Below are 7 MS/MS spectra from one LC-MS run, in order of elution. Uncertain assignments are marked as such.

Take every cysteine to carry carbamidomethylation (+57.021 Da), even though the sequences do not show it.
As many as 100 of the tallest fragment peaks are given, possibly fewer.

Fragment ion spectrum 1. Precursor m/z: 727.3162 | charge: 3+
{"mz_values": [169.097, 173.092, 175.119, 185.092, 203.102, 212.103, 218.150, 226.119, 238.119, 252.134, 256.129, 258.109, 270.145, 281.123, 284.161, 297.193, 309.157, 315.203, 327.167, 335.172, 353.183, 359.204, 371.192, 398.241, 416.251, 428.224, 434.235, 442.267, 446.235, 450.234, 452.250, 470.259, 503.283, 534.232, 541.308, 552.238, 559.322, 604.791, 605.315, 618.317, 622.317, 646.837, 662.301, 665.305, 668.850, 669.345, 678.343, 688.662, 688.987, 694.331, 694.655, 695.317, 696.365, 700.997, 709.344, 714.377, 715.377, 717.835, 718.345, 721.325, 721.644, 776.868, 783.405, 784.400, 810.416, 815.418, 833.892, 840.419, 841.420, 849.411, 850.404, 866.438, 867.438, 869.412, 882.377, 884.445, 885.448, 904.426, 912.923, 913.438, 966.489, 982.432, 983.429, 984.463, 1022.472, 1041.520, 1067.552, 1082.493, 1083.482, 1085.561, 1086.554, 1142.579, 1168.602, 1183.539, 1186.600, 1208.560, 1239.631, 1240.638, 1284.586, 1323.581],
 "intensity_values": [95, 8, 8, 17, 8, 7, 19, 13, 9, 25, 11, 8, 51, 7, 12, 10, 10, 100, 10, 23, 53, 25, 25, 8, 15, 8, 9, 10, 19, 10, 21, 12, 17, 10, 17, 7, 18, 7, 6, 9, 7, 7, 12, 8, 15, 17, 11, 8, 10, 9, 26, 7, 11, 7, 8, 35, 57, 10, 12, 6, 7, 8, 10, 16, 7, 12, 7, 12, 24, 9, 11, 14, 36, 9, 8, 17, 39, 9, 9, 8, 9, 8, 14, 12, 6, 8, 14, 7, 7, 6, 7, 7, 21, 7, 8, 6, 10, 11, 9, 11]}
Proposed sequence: AGESANTKDS(+79.97)VDDNHLSPSR (85%) or another sequence or form (15%)
Modifications: phosphorylation on S10 | Molecular formula: C83H135N28O39P | Protein's organism: Mus musculus
Peak identities: 694.66: precursor-H3PO4^3+, 359.20: y3, 446.24: y4, 559.32: y5, 541.31: y5-H2O, 662.30: y12-H3PO4^2+, 1323.58: y12-H3PO4, 912.92: y17-H3PO4^2+, 869.41: y16-H3PO4^2+, 776.87: y14-H3PO4^2+, 175.12: y1, 258.11: b3, 428.22: y4-H2O, 833.89: y15-H3PO4^2+, 721.64: precursor-NH3^3+, 604.79: y11-H3PO4^2+, 810.42: y7, 1208.56: y11-H3PO4, 1022.47: y9-H2O

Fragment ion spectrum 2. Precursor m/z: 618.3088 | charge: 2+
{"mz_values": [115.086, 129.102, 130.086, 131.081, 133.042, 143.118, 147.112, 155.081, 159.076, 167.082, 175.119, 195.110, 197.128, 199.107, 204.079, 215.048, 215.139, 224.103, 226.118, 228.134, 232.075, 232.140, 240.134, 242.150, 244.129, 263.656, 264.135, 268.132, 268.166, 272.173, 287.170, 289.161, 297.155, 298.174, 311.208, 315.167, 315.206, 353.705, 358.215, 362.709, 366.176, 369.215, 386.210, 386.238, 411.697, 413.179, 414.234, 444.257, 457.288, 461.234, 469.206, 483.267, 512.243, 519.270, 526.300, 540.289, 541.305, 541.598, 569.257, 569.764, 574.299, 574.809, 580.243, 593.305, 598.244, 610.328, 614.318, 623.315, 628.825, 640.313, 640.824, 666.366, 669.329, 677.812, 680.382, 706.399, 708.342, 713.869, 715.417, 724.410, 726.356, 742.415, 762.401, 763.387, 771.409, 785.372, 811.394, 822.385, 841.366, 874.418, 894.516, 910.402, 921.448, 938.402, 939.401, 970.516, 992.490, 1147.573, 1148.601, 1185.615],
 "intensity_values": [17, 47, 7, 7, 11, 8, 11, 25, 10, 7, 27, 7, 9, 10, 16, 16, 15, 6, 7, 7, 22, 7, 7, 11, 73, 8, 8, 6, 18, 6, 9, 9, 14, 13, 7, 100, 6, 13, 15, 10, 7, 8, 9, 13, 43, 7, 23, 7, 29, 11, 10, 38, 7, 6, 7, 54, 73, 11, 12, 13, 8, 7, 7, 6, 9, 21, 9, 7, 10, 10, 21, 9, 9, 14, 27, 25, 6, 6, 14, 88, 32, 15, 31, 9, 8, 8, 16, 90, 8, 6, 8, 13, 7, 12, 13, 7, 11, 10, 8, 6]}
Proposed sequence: SGVAVPTS(+79.97)PKGR (95%)
Modifications: phosphorylation on S8 | Molecular formula: C49H87N16O19P | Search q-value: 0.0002 | Protein's organism: Mus musculus
Peak identities: 315.17: b4, 822.39: y7, 724.41: y7-H3PO4, 244.13: b3, 411.70: y7^2+, 457.29: y4, 175.12: y1, 414.23: b5, 268.17: AVP internal, 297.16: b4-H2O, 386.24: a5, 298.17: VPT internal, 461.23: y8^2+, 992.49: y9, 362.71: y7-H3PO4^2+, 287.17: a4, 894.52: y9-H3PO4, 369.22: AVPT internal, 226.12: b3-H2O, 232.14: y2, 921.45: y8, 228.13: GVA internal

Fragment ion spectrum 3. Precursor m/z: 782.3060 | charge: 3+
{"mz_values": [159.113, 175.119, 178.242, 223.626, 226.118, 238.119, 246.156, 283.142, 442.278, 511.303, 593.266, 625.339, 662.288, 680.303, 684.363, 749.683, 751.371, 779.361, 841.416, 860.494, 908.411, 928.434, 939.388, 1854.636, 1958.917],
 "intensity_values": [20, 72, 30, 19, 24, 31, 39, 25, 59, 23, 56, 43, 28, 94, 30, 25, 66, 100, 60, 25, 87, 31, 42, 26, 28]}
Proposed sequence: RASYDSVEDS(+79.97)SESENS(+79.97)PVAR (80%) or RASYDSVEDSS(+79.97)ESENS(+79.97)PVAR (20%)
Positional isomers that this scan does not fully resolve.
Protein's organism: Mus musculus
Peak identities (top candidate): 779.36: b7, 680.30: b6, 908.41: b8, 175.12: y1, 751.37: a7, 841.42: y8-H3PO4, 442.28: y4, 593.27: b5, 625.34: y6-H3PO4, 939.39: y8, 246.16: y2, 662.29: b6-H2O, 511.30: y5-H3PO4

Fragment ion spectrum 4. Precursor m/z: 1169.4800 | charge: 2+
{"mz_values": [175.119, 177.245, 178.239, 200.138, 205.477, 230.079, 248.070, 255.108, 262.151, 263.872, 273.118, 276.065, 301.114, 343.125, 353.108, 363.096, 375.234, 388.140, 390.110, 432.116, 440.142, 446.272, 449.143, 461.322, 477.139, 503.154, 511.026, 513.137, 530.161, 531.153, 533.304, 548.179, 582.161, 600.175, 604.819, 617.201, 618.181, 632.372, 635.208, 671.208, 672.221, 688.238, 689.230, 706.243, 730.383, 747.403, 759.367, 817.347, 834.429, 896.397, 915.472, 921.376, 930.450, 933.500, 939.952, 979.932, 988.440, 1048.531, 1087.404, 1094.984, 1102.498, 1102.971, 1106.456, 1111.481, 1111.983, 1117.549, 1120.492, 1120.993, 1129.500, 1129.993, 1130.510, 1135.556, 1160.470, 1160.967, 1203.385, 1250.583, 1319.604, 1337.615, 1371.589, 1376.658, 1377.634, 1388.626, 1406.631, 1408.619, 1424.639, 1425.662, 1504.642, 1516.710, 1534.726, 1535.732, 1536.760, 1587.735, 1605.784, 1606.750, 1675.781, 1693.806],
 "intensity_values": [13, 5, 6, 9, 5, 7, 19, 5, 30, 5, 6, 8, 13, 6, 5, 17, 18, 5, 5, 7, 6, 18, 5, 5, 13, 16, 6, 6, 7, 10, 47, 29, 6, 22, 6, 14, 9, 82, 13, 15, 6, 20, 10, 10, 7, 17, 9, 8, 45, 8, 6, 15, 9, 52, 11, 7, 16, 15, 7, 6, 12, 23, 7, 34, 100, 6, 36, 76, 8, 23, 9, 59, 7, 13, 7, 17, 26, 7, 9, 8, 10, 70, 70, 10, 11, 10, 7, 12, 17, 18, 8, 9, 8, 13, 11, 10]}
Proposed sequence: SCDNASAKSS(+79.97)DSDVSDVSAISR (85%) or SCDNASAKS(+79.97)SDSDVSDVSAISR (15%)
Positional isomers that this scan does not fully resolve.
Modifications: phosphorylation on S10 | Molecular formula: C86H145N28O44PS | Protein's organism: Mus musculus
Peak identities (top candidate): 632.37: y6, 1120.99: precursor-H3PO4^2+ 13C, 1406.63: y14-H3PO4, 1135.56: y11, 933.50: y9, 533.30: y5, 834.43: y8, 1120.49: precursor-H3PO4^2+, 262.15: y2, 548.18: b5, 1319.60: y13-H3PO4, 688.24: b7-H2O, 248.07: b2, 1535.73: y15-H3PO4 13C, 375.23: y3, 446.27: y4, 747.40: y7, 363.10: b3, 1250.58: y12, 1534.73: y15-H3PO4, 988.44: y19^2+, 921.38: b9, 1048.53: y10, 617.20: b6-H2O, 175.12: y1, 477.14: b4, 1160.97: precursor-NH3^2+, 301.11: DNA internal, 635.21: b6, 531.15: b5-NH3, 706.24: b7, 200.14: AK internal, 618.18: b6-NH3, 1605.78: y16-H3PO4, 276.07: CD internal, 1203.39: b11, 230.08: DN internal, 1160.47: precursor-H2O^2+, 530.16: b5-H2O, 1117.55: y11-H2O, 273.12: NAS internal, 255.11: NAS-H2O internal, 390.11: CDN internal, 449.14: a4

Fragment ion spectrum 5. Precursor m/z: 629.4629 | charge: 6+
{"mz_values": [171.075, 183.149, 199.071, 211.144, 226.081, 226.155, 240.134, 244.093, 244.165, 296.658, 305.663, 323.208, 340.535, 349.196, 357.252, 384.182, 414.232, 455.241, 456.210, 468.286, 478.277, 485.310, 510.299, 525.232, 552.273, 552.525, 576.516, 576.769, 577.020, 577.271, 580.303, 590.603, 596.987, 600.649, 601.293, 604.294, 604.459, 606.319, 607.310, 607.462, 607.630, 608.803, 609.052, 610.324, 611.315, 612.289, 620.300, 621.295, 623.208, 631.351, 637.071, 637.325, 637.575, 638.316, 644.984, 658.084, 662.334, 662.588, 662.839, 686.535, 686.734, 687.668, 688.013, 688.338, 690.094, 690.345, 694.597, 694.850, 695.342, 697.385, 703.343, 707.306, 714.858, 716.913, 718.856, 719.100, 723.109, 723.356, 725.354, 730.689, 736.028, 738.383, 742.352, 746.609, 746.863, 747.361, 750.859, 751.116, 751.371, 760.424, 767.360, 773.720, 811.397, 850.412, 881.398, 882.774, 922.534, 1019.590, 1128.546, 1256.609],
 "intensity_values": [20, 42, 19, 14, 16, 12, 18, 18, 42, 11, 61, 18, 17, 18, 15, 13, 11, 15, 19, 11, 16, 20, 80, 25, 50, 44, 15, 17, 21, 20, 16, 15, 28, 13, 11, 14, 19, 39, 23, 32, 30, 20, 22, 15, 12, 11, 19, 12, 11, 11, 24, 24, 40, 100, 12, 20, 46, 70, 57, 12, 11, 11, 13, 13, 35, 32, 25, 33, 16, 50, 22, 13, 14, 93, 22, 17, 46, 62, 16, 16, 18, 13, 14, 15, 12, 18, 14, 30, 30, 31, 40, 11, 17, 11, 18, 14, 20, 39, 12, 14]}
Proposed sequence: ES(+79.97)EKSLENETLNKEEDCHSPTSKPPKPDQPLK (65%) or ESEKS(+79.97)LENETLNKEEDCHSPTSKPPKPDQPLK (20%) or another sequence or form (15%)
Positional isomers that this scan does not fully resolve.
Protein's organism: Mus musculus
Peak identities (top candidate): 716.91: y13^2+, 510.30: y9^2+, 697.39: y6, 1019.59: y9, 606.32: y16^3+, 760.42: y14^2+, 922.53: y8, 485.31: y4, 456.21: b4-H3PO4, 199.07: b2-H3PO4, 323.21: KPP internal, 349.20: y6^2+, 811.40: y21^3+, 340.54: y9^3+, 730.69: y19^3+, 478.28: y13^3+, 357.25: y3, 882.77: y23^3+, 623.21: b5-H2O, 468.29: y4-NH3, 414.23: PTSK internal, 687.67: y18^3+

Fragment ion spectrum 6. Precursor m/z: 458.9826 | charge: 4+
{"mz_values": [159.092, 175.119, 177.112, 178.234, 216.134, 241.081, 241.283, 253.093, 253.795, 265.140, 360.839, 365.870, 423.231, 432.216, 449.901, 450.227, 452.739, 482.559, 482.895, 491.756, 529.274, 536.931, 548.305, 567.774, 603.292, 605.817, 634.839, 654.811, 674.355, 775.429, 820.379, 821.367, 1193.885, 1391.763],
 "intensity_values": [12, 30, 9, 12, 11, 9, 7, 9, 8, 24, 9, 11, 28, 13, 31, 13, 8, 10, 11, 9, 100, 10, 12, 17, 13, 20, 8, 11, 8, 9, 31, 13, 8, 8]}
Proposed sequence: DKKHEYWFAVPQER (90%)
Modifications: none | Molecular formula: C85H121N23O23 | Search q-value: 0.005 | Protein's organism: Mus musculus
Peak identities: 529.27: y4, 175.12: y1, 265.14: y4^2+, 567.77: b8^2+, 603.29: b9^2+, 432.22: y3, 159.09: Imm-W, 216.13: a2

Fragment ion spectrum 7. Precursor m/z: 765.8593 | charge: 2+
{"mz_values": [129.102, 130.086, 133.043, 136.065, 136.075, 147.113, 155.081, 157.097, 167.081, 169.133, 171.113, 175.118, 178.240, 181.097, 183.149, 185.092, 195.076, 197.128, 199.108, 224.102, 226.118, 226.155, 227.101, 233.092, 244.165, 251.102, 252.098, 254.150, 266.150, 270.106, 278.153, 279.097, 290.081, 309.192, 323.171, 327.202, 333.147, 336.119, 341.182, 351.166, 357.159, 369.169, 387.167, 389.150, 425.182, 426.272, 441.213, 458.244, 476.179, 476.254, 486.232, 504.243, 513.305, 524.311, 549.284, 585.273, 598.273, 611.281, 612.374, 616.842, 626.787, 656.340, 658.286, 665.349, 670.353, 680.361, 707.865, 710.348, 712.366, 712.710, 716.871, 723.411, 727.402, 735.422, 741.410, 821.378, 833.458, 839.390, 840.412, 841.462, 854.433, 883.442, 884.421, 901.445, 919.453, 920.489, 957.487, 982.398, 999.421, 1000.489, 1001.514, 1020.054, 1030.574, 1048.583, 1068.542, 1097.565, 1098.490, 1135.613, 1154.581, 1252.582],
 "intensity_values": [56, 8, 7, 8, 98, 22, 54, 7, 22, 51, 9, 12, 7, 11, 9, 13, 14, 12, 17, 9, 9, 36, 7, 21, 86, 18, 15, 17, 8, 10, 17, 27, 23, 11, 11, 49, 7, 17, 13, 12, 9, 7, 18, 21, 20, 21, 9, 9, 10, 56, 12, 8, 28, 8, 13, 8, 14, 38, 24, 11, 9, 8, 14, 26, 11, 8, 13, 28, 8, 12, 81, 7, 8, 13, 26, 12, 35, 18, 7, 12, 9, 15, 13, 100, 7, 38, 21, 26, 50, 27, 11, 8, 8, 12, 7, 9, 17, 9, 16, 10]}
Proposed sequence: MS(+79.97)PSKSPFLPTMK (99%)
Modifications: phosphorylation on S2 | Molecular formula: C65H108N15O21PS2 | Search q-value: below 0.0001 | Protein's organism: Mus musculus
Peak identities: 716.87: precursor-H3PO4^2+, 476.25: y4, 129.10: y1-H2O, 920.49: y8, 833.46: y7, 147.11: y1, 957.49: b9-H3PO4, 389.15: b7-H2O^2+, 278.15: y2, 1048.58: y9, 616.84: y11^2+, 458.24: y4-H2O, 1135.61: y10, 130.09: y1-NH3, 1030.57: y9-H2O

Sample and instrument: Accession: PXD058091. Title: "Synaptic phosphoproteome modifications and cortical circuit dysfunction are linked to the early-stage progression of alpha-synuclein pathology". Origin (species): Mus musculus. Cortex homogenized in ammonium bicarbonate with inhibitors, acetone precipitated, reduced/alkylated (iodoethanol), barocycler trypsin digestion, C18 desalting, PolyMAC phosphopeptide enrichment; nanoLC C18 160-min gradient, Orbitrap Fusion Lumos DDA HCD. Sample conditions: strain: C57; material: sensorimotor cortex homogenate; treatment: alpha-synuclein preformed fibrils; time: 3 months post-injection; extract: phosphopeptide enrichment (PolyMAC). enzyme=trypsin. Setup: Orbitrap Fusion Lumos, HCD.